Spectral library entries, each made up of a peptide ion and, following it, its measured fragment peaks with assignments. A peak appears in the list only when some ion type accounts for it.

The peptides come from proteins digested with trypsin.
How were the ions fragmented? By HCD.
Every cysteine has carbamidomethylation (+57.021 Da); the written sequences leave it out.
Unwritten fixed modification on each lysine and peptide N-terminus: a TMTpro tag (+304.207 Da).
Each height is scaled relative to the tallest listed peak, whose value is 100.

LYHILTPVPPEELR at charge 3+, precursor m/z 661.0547
102.056 : 1% [imm(E)]
110.072 : 100% [imm(H)]
136.076 : 4% [imm(Y)]
158.093 : 1% [y1-NH3]
169.134 : 8% [internal PV-CO]
171.113 : 2% [internal TP-CO]
175.119 : 9% [y1]
181.098 : 1% [internal TP-H2O]
195.113 : 1% [internal PP]
197.129 : 4% [internal PV]
199.108 : 3% [internal TP]
199.181 : 2% [internal IL-CO]
209.092 : 1% [internal PE-H2O]
215.139 : 2% [internal LT]
227.103 : 2% [internal PE]
227.175 : 2% [internal IL]
288.203 : 12% [y2]
294.182 : 1% [internal PVP]
301.130 : 1% [internal YH]
305.215 : 3% [whole tag]
312.192 : 1% [internal LTP]
322.175 : 3% [y5(2+)]
324.155 : 3% [internal PPE]
356.146 : 2% [internal PEE]
359.714 : 79% [b3(2+)]
370.701 : 13% [y6(2+)]
390.304 : 3% [a1]
414.215 : 1% [internal YHI]
416.257 : 18% [b4(2+)]
417.247 : 5% [y3]
418.299 : 23% [b1]
453.198 : 5% [internal PPEE]
469.231 : 1% [internal PEEL]
472.799 : 3% [b5(2+)]
514.318 : 8% [b6-H2O(2+)]
523.323 : 2% [b6(2+)]
546.288 : 1% [y4]
553.368 : 5% [a2]
566.283 : 4% [internal PPEEL]
571.850 : 1% [b7(2+)]
581.362 : 90% [b2]
626.316 : 2% [y5-NH3]
643.342 : 12% [y5]
690.426 : 9% [a3]
718.421 : 37% [b3]
722.382 : 1% [y6-H2O]
723.368 : 14% [y6-NH3]
740.394 : 43% [y6]
803.511 : 2% [a4]
831.506 : 5% [b4]
839.460 : 5% [y7]
919.489 : 1% [y8-NH3]
936.516 : 56% [y8]
944.591 : 2% [b5]
1019.555 : 1% [y9-H2O]
1020.539 : 1% [y9-NH3]
1027.626 : 1% [b6-H2O]
1037.564 : 17% [y9]
1132.640 : 2% [y10-H2O]
1150.647 : 18% [y10]
1263.737 : 2% [y11]
Confidence: 0.99

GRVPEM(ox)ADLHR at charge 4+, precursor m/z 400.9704
102.056 : 6% [imm(E)]
110.072 : 98% [imm(H)]
112.087 : 11% [imm(R-NH3)]
156.593 : 24% [y2(2+)]
157.109 : 6% [y1-H2O]
158.093 : 13% [y1-NH3]
175.119 : 100% [y1]
199.108 : 5% [internal PE-CO]
213.135 : 16% [y3(2+)]
227.103 : 5% [internal PE]
251.151 : 8% [internal LH]
259.673 : 28% [b2(2+)]
294.168 : 7% [y2-H2O]
295.152 : 11% [y2-NH3]
305.215 : 29% [whole tag]
309.207 : 42% [b3(2+)]
312.178 : 59% [y2]
362.237 : 4% [b1]
422.255 : 76% [b5(2+)]
425.263 : 41% [y3]
495.773 : 11% [b6(2+)]
501.311 : 9% [b2-NH3]
540.290 : 26% [y4]
588.804 : 5% [b8(2+)]
600.380 : 10% [b3-NH3]
611.327 : 12% [y5]
694.364 : 5% [y6-CH4SO]
Confidence: 0.99

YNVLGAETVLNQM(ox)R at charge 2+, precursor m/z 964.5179
112.087 : 3% [imm(R-NH3)]
158.093 : 2% [y1-NH3]
175.119 : 12% [y1]
305.215 : 12% [whole tag]
386.215 : 2% [y3-CH4SO]
440.283 : 11% [a1]
468.278 : 20% [b1]
500.257 : 4% [y4-CH4SO]
554.327 : 4% [a2]
582.321 : 24% [b2]
613.343 : 4% [y5-CH4SO]
653.395 : 10% [a3]
677.343 : 2% [y5]
681.390 : 21% [b3]
712.413 : 2% [y6-CH4SO]
766.479 : 2% [a4]
794.474 : 17% [b4]
813.460 : 8% [y7-CH4SO]
851.494 : 6% [b5]
877.456 : 2% [y7]
922.534 : 7% [b6]
932.517 : 100% [prec-CH4SO(2+)]
942.505 : 3% [y8-CH4SO]
955.510 : 5% [prec-H2O(2+)]
1013.537 : 5% [y9-CH4SO]
1051.578 : 7% [b7]
1070.561 : 24% [y10-CH4SO]
1134.568 : 2% [y10]
1152.621 : 5% [b8]
1183.645 : 19% [y11-CH4SO]
1233.680 : 4% [b9-H2O]
1247.643 : 3% [y11]
1251.690 : 5% [b9]
1282.714 : 6% [y12-CH4SO]
1346.710 : 2% [y12]
1364.775 : 5% [b10]
1396.756 : 15% [y13-CH4SO]
1460.750 : 2% [y13]
1478.813 : 3% [b11]
1736.898 : 2% [b13-NH3]
Confidence: 0.99

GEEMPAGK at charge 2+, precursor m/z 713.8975
169.097 : 1% [internal PA]
259.092 : 1% [internal EE]
305.215 : 24% [whole tag]
362.236 : 11% [b1]
451.320 : 19% [y1]
463.284 : 6% [a2]
491.279 : 18% [b2]
508.342 : 30% [y2]
579.380 : 6% [y3]
592.326 : 13% [a3]
620.321 : 68% [b3]
658.419 : 3% [y4-H2O]
676.432 : 100% [y4]
704.895 : 3% [prec-H2O(2+)]
723.367 : 18% [a4]
733.357 : 2% [b4-H2O]
751.362 : 57% [b4]
807.472 : 17% [y5]
848.413 : 6% [b5]
891.455 : 4% [a6]
918.505 : 2% [y6-H2O]
919.451 : 13% [b6]
936.514 : 5% [y6]
976.473 : 7% [b7]
1065.561 : 3% [y7]
Confidence: 0.99